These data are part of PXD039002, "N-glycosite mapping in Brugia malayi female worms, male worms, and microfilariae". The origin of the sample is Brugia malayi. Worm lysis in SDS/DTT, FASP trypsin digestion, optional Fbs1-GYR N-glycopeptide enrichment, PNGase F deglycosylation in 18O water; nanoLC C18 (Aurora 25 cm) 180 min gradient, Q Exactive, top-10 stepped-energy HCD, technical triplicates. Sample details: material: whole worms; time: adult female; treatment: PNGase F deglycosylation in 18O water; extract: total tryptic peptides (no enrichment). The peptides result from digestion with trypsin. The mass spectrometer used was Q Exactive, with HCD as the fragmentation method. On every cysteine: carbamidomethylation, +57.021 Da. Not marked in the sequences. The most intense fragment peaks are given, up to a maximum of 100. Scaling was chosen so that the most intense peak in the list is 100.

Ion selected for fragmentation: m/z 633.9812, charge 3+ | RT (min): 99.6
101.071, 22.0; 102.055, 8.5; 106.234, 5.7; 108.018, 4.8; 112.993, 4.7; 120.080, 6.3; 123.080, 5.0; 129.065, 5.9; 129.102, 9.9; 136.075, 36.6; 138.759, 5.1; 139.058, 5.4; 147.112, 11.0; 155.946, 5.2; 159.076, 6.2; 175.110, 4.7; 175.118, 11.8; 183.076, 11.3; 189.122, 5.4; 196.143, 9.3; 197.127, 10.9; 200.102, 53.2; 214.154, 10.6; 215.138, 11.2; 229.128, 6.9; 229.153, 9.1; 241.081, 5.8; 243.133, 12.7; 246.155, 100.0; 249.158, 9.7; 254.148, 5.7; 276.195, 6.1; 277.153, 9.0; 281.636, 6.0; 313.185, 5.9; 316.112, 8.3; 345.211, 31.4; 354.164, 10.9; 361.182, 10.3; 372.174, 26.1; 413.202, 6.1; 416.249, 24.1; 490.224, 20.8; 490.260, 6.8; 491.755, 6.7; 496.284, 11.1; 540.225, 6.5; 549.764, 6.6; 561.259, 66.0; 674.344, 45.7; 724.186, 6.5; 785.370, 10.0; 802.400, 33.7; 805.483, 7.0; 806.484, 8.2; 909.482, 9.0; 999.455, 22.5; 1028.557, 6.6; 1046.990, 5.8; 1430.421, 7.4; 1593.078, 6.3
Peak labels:
y1 +R: 175.12
y2 +A: 246.16
y3 +D: 361.18
y4 +E: 490.22
y5 +A: 561.26
y6 +I: 674.34
y7 +Q: 802.40
b2 +AQ: 200.10
b3 +I: 313.19
b9: 999.46
y2-NH3: 229.13
y7-NH3: 785.37
b2-NH3: 183.08
internal IE-CO: 215.14
internal IE: 243.13
internal EDA: 316.11
internal IEE-H2O: 354.16
internal IEE: 372.17
imm(Q): 101.07
imm(E): 102.06
Proposed peptide: AQIEELEDAVQIAEDAR - 99%
Modifications: none | Protein match: Myosin heavy chain, nonmuscle type 1, putative (Bma-nmy-1, A0A4E9EPB8) | Location: 1543-1559